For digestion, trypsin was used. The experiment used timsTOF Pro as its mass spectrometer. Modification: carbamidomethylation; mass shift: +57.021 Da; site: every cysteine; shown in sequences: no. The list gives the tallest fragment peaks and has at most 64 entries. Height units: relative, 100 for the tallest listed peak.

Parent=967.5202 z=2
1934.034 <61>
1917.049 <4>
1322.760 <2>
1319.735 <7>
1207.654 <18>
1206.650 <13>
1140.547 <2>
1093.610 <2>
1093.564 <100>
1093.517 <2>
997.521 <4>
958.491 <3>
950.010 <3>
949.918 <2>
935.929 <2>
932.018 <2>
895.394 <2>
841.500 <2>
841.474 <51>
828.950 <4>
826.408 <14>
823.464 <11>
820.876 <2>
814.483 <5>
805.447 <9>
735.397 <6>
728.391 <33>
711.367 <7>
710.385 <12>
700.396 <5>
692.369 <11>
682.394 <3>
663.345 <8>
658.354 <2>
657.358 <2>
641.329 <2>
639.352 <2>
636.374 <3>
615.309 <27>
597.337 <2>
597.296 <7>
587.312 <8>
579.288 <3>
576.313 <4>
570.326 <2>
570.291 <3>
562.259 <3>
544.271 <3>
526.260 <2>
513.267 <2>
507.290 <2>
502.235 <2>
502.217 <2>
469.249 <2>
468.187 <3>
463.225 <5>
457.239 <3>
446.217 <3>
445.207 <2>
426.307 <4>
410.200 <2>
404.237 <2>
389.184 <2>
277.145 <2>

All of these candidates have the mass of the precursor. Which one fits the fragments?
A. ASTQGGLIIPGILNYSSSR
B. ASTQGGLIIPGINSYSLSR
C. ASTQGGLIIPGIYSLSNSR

C = ASTQGGLIIPGIYSLSNSR.

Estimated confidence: 0.99
Annotated peaks: b5 (445.207) | y4 (463.225) | b6 (502.217) | y5 (576.313) | a7 (587.312) | b7-H2O (597.296) | b7 (615.309) | y6 (663.345) | a8 (700.396) | b8-H2O (710.385) | b8-NH3 (711.367) | b8 (728.391) | b9-H2O (823.464) | y7 (826.408) | y16-H2O^2 (828.950) | b9 (841.474) | y18^2 (932.018) | y10 (1093.564) | y11 (1206.650) | y11 13C (1207.654) | y12 (1319.735) | precursor (1934.034)